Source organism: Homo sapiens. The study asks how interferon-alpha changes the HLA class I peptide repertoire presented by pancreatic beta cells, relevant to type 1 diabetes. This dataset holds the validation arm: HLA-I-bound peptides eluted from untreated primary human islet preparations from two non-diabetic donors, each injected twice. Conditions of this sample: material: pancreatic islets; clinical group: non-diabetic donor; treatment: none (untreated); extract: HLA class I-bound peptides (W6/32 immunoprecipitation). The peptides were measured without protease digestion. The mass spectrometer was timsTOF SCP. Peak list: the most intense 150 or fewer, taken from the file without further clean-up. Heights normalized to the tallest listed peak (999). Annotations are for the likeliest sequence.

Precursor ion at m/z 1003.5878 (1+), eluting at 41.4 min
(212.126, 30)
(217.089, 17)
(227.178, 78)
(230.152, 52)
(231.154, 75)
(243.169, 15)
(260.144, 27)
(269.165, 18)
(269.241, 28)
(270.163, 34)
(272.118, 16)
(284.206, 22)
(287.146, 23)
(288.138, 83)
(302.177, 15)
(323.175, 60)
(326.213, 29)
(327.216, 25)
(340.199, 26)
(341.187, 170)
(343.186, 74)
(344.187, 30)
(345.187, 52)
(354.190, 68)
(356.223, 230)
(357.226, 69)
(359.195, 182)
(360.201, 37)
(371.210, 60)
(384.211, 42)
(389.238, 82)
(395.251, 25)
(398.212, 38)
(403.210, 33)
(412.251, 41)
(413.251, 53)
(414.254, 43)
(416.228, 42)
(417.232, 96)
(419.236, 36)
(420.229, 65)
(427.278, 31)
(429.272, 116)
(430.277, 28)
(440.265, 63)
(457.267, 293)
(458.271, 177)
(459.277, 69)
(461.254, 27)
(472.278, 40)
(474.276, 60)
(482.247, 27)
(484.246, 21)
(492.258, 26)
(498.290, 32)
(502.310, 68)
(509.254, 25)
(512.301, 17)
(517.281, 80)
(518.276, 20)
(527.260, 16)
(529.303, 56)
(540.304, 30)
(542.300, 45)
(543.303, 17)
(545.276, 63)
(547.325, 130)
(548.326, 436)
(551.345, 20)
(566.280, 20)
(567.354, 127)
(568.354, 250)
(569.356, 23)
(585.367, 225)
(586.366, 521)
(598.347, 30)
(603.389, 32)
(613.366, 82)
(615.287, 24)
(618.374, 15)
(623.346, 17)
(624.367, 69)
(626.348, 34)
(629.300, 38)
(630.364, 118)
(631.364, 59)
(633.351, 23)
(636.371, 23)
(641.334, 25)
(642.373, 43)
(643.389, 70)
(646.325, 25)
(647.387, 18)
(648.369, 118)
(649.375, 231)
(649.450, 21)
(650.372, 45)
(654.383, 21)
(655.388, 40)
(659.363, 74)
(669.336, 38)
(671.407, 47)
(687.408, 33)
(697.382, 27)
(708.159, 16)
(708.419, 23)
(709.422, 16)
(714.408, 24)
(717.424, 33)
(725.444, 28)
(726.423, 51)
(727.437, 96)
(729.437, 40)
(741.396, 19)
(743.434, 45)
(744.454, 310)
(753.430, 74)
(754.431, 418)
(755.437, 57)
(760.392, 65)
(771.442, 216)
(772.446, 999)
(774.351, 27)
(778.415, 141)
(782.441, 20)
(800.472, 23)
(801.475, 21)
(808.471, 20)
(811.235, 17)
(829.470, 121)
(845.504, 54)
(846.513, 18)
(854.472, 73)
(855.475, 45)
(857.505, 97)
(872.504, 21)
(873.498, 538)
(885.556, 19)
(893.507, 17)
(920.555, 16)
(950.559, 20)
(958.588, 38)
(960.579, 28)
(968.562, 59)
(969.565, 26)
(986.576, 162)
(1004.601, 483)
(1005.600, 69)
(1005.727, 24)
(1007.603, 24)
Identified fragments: 419.236 is y3 +WTL; 547.325 is y4 +K; 648.369 is y5 +T; 227.178 is b2 +LL; 356.223 is b3 +E; 457.267 is b4 +T; 585.367 is b5 +K; 771.442 is b6 +W; 872.504 is b7 +T; 529.303 is y4-H2O; 630.364 is y5-H2O; 760.392 is y6-NH3; 873.498 is y7-NH3; 567.354 is b5-H2O; 568.354 is b5-NH3; 753.430 is b6-H2O; 754.431 is b6-NH3; 854.472 is b7-H2O; 429.272 is a4; 986.576 is precursor-NH3; 341.187 is internal ETK-H2O; 344.187 is internal LET; 359.195 is internal ETK; 416.228 is internal TKW; 472.278 is internal LETK; 517.281 is internal TKWT; 545.276 is internal ETKW; 357.226 is b3 M+1; 360.201 is internal ETK M+1; 430.277 is a4 M+1; 458.271 is b4 M+1; 459.277 is b4 M+2; 518.276 is internal TKWT M+1; 569.356 is b5-NH3 M+1; 631.364 is y5-H2O M+1; 755.437 is b6-NH3 M+1; 855.475 is b7-H2O M+1
Proposed sequence: LLETKWTL
Confidence: very high, 99%
Not ruled out: nothing close
Modified residues: none
Monoisotopic mass: 1002.5750 Da
Precursor mass error: +5.5 ppm
Bond coverage: 6 of 7
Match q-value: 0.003
Taxon: Homo sapiens
Neutral mass: 1002.581 Da